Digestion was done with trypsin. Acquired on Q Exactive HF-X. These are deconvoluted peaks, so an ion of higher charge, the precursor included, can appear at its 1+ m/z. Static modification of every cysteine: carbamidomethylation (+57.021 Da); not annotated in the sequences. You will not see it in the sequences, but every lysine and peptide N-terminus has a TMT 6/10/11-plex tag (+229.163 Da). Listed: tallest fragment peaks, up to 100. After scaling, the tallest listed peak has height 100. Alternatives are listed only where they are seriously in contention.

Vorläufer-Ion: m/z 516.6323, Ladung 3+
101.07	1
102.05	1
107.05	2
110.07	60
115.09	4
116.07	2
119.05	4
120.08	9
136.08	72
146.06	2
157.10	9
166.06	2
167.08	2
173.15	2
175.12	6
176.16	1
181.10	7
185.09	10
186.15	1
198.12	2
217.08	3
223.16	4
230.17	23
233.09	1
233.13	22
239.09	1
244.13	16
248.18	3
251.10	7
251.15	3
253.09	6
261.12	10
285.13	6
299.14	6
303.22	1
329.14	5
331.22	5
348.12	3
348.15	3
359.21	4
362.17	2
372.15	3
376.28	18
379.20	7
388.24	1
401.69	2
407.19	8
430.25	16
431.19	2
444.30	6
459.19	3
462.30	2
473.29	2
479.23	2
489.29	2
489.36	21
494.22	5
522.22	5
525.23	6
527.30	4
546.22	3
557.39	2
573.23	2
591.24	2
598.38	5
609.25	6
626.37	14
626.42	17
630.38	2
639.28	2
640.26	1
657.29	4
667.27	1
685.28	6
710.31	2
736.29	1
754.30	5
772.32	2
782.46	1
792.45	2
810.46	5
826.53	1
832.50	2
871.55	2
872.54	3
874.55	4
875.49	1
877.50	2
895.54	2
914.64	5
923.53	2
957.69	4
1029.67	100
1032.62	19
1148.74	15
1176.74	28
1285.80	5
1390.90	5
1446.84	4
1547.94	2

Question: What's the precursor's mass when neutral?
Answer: By the relation M = (m/z − 1.00728) × 3, M is 1546.875 Da.

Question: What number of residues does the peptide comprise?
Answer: 9 residues long.

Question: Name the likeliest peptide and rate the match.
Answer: TLLKDFHDT (prob. 0.95)

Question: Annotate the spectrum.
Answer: 1029.67 is b5 | 110.07 is immonium H | 1176.74 is b6 | 230.17 is intact tag | 1148.74 is a6 | 120.08 is immonium F | 444.30 is b2 | 914.64 is b4 | 331.22 is b1 | 217.08 is y2-H2O | 372.15 is y3 | 557.39 is b3 | 102.05 is y1-H2O | 303.22 is a1

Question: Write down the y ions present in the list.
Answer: y3.

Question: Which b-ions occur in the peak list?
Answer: b1, b2, b3, b4, b5 and b6.